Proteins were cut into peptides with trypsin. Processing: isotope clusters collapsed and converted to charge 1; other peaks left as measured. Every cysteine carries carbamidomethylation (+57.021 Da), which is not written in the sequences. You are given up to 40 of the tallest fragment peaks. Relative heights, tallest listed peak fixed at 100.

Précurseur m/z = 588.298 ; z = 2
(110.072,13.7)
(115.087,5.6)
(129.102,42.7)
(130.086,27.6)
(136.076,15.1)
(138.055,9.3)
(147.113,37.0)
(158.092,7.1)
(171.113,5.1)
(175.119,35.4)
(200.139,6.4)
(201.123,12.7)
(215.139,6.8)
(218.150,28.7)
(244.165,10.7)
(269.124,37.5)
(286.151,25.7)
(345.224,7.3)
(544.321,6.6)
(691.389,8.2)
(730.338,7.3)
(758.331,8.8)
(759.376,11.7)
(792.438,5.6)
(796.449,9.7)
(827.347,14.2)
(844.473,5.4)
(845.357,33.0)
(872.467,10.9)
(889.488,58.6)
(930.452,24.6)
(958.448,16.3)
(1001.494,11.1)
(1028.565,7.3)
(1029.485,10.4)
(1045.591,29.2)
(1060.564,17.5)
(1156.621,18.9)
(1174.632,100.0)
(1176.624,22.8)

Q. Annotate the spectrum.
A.
147.113 → y1 +K
218.150 → y2 +A
1060.564 → y9
758.331 → b6
845.357 → b7 +S
958.448 → b8 +I
1029.485 → b9 +A
129.102 → y1-H2O
130.086 → y1-NH3
200.139 → y2-H2O
930.452 → y8-NH3
827.347 → b7-H2O
201.123 → a2
730.338 → a6
1001.494 → a9

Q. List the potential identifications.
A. DLRDEESIAK
Certainty: 0.90
Alternatives: DIRDEESIAK (0.05)